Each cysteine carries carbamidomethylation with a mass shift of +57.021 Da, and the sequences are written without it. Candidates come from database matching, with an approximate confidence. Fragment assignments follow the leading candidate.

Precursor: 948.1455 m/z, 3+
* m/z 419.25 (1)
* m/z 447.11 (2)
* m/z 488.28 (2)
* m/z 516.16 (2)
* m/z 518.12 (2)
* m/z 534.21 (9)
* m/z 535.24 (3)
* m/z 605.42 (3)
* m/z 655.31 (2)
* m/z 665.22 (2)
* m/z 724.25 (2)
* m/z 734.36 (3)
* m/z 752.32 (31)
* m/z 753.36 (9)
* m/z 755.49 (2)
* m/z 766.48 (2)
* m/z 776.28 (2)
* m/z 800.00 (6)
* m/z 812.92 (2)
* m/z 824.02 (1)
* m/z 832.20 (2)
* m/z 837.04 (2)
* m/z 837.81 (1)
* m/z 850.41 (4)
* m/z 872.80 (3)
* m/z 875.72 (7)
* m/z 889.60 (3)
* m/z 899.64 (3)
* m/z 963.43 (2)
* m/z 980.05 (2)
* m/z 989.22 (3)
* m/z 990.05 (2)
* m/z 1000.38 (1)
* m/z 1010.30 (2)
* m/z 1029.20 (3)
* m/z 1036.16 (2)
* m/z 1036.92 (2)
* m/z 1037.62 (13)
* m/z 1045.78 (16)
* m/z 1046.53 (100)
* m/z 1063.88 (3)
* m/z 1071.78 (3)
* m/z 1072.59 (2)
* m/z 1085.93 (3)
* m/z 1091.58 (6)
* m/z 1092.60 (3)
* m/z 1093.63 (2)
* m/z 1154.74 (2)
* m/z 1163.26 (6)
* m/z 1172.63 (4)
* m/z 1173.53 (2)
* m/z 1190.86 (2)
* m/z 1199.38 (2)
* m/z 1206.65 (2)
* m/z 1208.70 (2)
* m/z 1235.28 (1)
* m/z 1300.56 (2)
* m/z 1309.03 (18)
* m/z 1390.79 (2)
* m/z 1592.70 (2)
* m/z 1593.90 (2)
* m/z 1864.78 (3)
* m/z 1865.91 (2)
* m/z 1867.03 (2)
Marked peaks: 518.12 [y5] | 655.31 [y6 +H] | 752.32 [y7 +P] | 534.21 [y10²⁺ +LSD] | 1071.78 [y19²⁺] | 1172.63 [y21²⁺ +SD] | 1309.03 [y24²⁺ +SNA] | 1046.53 [b19²⁺] | 1163.26 [b21²⁺ +PH] | 734.36 [y7-H2O] | 753.36 [y7 iso1]
Candidate: LISNASDALDKIRYQSLSDPHALDAE (strong, 90%)
Elemental formula: C122H196N34O44; Calculated mass: 2841.4145 Da; Explained intensity: 55%; Bonds covered: 7 of 25; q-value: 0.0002; Source protein: Heat shock protein 90 homolog (swo1, P41887); Protein positions: 35-60; Species: Schizosaccharomyces pombe; Order taken from the database: S3-A5, S6-D7, A8-S16, L17-D19, A22-E26

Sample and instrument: Organism of origin: Schizosaccharomyces pombe OY26. Sample details: strain: oy26; material: whole cell lysate; extract: in-gel digest with GluC. Protein digestion was performed with Glu-C. Instrument used: LTQ Orbitrap Elite. Fragmentation used: CID. Expect fragment mass errors of up to 0.5 m/z.